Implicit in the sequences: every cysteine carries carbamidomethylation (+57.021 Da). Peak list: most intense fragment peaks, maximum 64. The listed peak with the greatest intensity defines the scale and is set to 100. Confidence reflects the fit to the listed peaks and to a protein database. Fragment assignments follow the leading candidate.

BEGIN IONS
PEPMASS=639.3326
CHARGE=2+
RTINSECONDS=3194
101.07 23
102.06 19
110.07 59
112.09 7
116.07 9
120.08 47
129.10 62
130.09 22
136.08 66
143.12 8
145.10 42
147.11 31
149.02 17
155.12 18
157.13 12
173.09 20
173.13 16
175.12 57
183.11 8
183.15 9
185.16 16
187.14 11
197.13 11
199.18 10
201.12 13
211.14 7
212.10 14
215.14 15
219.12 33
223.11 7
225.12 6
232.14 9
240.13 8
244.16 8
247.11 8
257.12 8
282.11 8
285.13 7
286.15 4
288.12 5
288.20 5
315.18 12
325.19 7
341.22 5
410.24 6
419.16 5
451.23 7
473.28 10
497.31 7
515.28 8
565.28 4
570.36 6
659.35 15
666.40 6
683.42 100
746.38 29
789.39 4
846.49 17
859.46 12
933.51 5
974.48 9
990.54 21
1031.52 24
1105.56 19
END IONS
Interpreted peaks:
175.12: y1
473.28: y4
683.42: y6
846.49: y7
933.51: y8
990.54: y9
1105.56: y10
173.09: b2
288.12: b3
666.40: y6-NH3
145.10: a2
410.24: PIAQ internal
101.07: immonium Q
112.09: immonium R-NH3
136.08: immonium Y
Candidate: TAN(deam)GSYPIAQVR (confidence 99%)
Mods: deamidation on N3
Molecular formula: C55H88N16O19
Bonds covered: 7 of 11
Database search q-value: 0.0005
Protein: Succinate dehydrogenase [ubiquinone] flavoprotein subunit, mitochondrial (G4LY63)
Stretches of unproven order: T1-A2, P7-I8, A9-V11

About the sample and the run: Source species: Schistosoma mansoni. Sample conditions: material: male head; time: adult, 45 days after mouse infection; sex: male. enzyme=trypsin.